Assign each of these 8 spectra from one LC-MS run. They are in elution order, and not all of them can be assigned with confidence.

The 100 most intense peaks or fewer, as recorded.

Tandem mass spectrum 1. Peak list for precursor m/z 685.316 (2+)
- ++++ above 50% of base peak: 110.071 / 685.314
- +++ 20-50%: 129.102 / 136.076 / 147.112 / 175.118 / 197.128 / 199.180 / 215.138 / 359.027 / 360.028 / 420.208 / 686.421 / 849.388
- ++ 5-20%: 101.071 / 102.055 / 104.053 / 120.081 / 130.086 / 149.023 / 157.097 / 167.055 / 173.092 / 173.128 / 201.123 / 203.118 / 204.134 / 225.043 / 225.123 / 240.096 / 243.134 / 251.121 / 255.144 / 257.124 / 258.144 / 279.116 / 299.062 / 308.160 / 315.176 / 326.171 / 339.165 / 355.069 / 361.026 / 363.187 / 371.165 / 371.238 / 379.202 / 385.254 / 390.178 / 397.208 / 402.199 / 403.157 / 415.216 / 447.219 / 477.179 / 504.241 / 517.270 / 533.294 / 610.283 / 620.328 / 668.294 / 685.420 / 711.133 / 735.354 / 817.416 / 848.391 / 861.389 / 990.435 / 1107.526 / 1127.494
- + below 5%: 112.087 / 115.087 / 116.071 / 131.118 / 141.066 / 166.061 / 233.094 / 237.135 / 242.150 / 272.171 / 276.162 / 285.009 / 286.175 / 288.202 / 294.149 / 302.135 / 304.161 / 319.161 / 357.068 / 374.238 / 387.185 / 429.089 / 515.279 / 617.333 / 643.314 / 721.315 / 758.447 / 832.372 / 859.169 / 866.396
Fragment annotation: 175.118 = y1, 304.161 = y2, 504.241 = y4, 861.389 = y7, 990.435 = y8, 1127.494 = y9, 243.134 = b2, 866.396 = b7, 225.123 = b2-H2O, 215.138 = a2, 685.314 = p++, 102.055 = imm(E), 110.071 = imm(H), 112.087 = imm(R-NH3)
Assignment: IQ[Deamidated]HEIEDAEER (0.30); IQHEIEDAEER isolated at M+1 (0.25)
Deamidation and a 13C precursor both add about 1 Da.

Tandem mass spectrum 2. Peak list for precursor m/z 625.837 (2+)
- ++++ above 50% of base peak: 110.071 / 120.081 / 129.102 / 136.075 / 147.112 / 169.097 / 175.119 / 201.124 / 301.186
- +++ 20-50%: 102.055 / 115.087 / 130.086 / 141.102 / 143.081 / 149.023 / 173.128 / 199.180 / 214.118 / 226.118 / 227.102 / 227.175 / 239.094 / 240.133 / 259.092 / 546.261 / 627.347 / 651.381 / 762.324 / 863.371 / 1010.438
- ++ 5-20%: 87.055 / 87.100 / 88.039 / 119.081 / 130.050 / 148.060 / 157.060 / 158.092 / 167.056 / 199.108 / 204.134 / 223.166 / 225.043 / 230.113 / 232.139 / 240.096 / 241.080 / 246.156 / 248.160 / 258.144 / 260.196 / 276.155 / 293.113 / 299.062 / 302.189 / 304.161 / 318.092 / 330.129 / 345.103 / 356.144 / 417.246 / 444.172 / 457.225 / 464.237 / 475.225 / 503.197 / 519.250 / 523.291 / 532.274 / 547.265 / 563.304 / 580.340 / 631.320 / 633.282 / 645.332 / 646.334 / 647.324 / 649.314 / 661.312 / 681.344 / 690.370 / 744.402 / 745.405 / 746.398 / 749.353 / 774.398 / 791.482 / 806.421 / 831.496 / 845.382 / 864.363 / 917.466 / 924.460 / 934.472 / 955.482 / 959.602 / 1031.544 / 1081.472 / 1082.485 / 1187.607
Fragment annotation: 147.112 = y1, 276.155 = y2, 681.344 = y5, 924.460 = y7, 143.081 = b2, 214.118 = b3, 129.102 = y1-H2O, 130.086 = y1-NH3, 258.144 = y2-H2O, 115.087 = a2, 88.039 = imm(D), 102.055 = imm(E), 136.075 = imm(Y)
Assignment: AAALDKYEIEK (0.90)

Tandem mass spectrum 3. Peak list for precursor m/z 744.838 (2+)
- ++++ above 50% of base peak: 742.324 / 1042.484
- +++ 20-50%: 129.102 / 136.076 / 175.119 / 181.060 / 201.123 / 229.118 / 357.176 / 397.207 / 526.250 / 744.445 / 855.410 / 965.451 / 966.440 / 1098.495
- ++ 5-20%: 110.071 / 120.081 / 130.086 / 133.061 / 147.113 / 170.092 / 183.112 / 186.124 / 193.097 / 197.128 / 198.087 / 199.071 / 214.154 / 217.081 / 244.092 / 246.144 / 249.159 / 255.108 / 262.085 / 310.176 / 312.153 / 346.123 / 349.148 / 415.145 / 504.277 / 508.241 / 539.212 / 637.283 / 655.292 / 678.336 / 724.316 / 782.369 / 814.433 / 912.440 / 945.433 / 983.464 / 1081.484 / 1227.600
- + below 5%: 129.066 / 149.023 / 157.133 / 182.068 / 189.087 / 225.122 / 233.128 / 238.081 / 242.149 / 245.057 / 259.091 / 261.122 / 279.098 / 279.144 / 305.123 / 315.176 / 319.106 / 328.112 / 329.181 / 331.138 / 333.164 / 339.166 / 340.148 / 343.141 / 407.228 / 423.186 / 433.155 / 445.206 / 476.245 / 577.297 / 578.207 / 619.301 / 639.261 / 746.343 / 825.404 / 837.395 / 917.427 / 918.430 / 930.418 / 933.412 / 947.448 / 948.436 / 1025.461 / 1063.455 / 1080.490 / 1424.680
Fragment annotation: 175.119 = y1, 504.277 = y4, 619.301 = y5, 782.369 = y6, 945.433 = y7, 1042.484 = y8, 1227.600 = y10, 262.085 = b2, 319.106 = b3, 1098.495 = b9, 1025.461 = y8-NH3, 198.087 = b2-CH4SO, 245.057 = b2-NH3, 255.108 = b3-CH4SO, 526.250 = b5-H2O, 1080.490 = b9-H2O, 539.212 = internal-PYYD, 136.076 = imm(Y)
Assignment: NM[Oxidation]GKPYYDITDR (0.75)

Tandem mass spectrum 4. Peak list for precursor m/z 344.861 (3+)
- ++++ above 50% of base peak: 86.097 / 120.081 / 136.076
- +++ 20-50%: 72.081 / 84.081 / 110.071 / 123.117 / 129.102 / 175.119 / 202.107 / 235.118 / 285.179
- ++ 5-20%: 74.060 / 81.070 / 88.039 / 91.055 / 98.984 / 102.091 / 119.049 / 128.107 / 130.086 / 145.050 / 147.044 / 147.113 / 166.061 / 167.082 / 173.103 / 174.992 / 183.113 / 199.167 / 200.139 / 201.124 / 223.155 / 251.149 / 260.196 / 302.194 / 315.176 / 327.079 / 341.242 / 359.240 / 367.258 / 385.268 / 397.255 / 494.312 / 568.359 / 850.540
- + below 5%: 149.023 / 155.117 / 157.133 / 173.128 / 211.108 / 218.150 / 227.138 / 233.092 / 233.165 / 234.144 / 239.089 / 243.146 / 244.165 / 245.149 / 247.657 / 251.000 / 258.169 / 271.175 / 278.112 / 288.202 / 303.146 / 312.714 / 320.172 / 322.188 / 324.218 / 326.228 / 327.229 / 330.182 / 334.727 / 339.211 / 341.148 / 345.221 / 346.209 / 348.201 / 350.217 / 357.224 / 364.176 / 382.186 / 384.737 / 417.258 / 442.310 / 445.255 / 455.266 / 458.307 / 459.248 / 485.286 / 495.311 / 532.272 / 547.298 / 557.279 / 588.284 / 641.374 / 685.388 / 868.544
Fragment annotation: 147.113 = y1, 74.060 = y1++, 260.196 = y2, 397.255 = y3, 494.312 = y4, 247.657 = y4++, 641.374 = y5, 278.112 = b2, 129.102 = y1-H2O, 130.086 = y1-NH3, 348.201 = internal-PHI, 382.186 = internal-FPH, 84.081 = imm(K-NH3), 86.097 = imm(L/I), 110.071 = imm(H), 120.081 = imm(F), 136.076 = imm(Y), 495.311 = y4 M+1
Assignment: YNLFPHIK isolated at M+1 (0.85)

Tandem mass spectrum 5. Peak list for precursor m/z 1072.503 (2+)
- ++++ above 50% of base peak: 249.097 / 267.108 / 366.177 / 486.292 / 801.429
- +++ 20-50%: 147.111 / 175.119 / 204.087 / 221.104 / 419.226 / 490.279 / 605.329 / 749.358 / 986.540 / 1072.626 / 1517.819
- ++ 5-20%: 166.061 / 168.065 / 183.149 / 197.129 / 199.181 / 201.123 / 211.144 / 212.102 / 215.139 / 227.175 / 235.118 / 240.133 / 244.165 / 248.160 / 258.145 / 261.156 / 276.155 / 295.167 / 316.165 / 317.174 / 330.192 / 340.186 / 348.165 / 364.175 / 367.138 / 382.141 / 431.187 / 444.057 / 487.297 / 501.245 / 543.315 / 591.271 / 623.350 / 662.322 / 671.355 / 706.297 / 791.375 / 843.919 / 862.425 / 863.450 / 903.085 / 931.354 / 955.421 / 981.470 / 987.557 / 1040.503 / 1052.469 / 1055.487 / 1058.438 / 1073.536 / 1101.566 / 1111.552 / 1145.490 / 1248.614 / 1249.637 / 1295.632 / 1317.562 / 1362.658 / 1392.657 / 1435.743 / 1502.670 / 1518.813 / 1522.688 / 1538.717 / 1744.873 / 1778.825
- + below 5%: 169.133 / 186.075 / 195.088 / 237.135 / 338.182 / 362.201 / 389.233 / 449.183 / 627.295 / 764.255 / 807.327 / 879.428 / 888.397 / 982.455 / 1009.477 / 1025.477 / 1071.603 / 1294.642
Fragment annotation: 147.111 = y1, 276.155 = y2, 486.292 = y4, 623.350 = y5, 267.108 = b2, 366.177 = b3, 258.145 = y2-H2O, 249.097 = b2-H2O, 348.165 = b3-H2O, 338.182 = a3, 340.186 = internal-PLE, 487.297 = y4 M+1
Assignment: EHVFNDSNYDLWHPLEK isolated at M+1 (0.95)

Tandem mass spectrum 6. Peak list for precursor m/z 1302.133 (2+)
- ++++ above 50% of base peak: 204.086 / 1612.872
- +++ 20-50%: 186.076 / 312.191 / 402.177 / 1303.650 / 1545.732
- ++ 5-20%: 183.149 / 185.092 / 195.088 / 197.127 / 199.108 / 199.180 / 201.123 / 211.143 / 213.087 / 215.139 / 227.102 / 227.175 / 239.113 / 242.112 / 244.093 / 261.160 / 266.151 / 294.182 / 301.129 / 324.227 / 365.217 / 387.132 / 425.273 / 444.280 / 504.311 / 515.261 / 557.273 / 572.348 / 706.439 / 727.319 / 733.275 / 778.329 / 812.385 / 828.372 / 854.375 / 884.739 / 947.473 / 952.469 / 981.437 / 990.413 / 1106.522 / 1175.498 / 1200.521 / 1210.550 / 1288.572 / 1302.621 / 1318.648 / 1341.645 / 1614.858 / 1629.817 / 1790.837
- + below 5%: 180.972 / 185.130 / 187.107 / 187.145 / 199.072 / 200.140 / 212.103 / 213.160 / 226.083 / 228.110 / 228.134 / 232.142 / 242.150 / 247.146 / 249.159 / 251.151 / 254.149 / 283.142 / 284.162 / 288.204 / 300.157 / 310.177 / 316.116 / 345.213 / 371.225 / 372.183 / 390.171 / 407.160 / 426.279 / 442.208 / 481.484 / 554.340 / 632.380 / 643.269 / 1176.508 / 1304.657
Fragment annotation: 1545.732 = y14, 239.113 = b2, 402.177 = b3, 515.261 = b4
Assignment: THYLVTVENGWPVC[Carbamidomethyl]GIGAEIC[Carbamidomethyl]AR isolated at M+1 (0.30); THYLVTVEN[Deamidated]GWPVC[Carbamidomethyl]GIGAEIC[Carbamidomethyl]AR (0.15)
Deamidation and a 13C precursor both add about 1 Da.

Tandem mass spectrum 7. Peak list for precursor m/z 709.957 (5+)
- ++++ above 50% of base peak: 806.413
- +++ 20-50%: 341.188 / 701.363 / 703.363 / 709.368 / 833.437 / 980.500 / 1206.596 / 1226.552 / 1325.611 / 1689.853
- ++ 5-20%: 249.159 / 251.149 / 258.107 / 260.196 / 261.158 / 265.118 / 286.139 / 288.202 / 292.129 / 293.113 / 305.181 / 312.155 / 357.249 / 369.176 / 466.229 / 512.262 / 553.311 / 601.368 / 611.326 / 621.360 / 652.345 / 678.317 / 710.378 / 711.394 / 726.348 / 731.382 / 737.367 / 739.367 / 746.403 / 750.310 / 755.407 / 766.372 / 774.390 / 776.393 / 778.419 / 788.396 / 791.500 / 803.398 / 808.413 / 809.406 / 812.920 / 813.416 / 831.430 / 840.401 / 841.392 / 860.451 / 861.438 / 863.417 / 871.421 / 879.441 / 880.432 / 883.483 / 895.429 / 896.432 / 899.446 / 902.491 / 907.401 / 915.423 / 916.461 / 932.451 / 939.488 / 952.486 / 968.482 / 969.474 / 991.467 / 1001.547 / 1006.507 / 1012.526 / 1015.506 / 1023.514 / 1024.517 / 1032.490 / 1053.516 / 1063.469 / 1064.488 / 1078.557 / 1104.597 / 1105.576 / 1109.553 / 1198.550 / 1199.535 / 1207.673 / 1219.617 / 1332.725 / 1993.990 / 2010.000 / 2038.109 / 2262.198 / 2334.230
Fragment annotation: 341.188 = y3, 652.345 = y6, 806.413 = y8, 1104.597 = y11, 1219.617 = y12, 1332.725 = y13, 731.382 = y14++, 812.920 = y15++, 907.401 = b8, 1063.469 = b10, 1226.552 = b11, 1325.611 = b12, 788.396 = y8-H2O, 860.451 = y16-H2O++, 939.488 = y18-H2O++, 1993.990 = y19-NH3, 1198.550 = a11, 286.139 = internal-EGV, 312.155 = internal-PVD, 369.176 = internal-GPVD, 466.229 = internal-PGPVD
Assignment: SSEGVYHFVGYVPIN[Deamidated]GTLYELDGLKPGPVDHGK (0.80); SSEGVYHFVGYVPINGTLYELDGLKPGPVDHGK isolated at M+1 (0.10)
Deamidation and a 13C precursor both add about 1 Da.

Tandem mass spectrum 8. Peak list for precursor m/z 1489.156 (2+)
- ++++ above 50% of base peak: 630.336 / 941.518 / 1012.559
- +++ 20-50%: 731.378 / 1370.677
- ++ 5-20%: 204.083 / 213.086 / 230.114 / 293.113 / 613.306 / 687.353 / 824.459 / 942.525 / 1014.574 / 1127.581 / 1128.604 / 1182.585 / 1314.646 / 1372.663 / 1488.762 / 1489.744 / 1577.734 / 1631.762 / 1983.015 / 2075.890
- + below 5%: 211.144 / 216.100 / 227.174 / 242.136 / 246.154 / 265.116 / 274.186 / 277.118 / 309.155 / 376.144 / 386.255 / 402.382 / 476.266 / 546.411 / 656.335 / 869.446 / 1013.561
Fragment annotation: 246.154 = y2, 630.336 = y5, 731.378 = y6, 941.518 = y8, 1012.559 = y9, 1127.581 = y10, 1370.677 = y12, 1631.762 = y14, 293.113 = b2, 613.306 = y5-NH3, 376.144 = b3-H2O, 265.116 = a2, 211.144 = internal-PI, 230.114 = internal-TQ, 942.525 = y8 M+1, 1013.561 = y9 M+1
Assignment: YETQSEYGGTDNNFGWDAPITPTWAR isolated at M+1 (0.75); YETQSEYGGTDN[Deamidated]NFGWDAPITPTWAR (0.10)
Deamidation and a 13C precursor both add about 1 Da.

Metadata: Sample: Schistosoma mansoni. Sample details: material: male head; time: adult, 45 days after mouse infection; sex: male. Proteins were subjected to digestion with trypsin.